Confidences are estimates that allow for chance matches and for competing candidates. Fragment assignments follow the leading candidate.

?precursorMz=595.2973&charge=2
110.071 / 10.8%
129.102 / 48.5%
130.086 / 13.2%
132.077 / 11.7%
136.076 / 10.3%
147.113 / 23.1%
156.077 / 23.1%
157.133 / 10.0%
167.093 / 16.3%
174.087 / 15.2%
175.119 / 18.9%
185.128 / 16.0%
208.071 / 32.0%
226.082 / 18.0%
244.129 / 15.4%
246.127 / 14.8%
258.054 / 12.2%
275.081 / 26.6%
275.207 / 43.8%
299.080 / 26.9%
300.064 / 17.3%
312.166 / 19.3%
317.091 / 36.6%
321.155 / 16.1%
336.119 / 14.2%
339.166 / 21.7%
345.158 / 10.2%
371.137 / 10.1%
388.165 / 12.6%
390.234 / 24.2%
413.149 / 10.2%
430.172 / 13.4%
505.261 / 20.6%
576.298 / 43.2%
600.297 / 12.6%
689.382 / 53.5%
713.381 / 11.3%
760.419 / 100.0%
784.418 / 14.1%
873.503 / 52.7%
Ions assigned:
147.113: y_1
275.207: y_2
390.234: y_3
505.261: y_4
576.298: y_5
689.382: y_6
760.419: y_7
873.503: y_8
317.091: b_2
430.172: b_3
129.102: y_1-H2O
130.086: y_1-NH3
299.080: b_2-H2O
300.064: b_2-NH3
413.149: b_3-NH3
157.133: int(LA-CO)
185.128: int(LA)
244.129: int(DK)
345.158: int(C[Carbamidomethyl]LA)
Plausible peptides: {"[Acetyl]-NC[Carbamidomethyl]LALADDKK": "near certain, 99%"}
Elemental formula: C49H84N14O18S
Calculated mass: 1188.5809 Da
Precursor mass error: -0.7 ppm
Explained intensity: 63%
Backbone bonds with an ion: 8 of 9
Neutral mass: 1188.580 Da

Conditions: The sample is from Homo sapiens. Sample details: clinical group: histologically normal; time: adult; material: B cells; extract: SDS-PAGE gel protein fractionation; method: gel fractionation, LTQ Orbitrap Elite; fraction: 24. Proteolytic enzyme: trypsin. The technique used to fragment the peptides was HCD.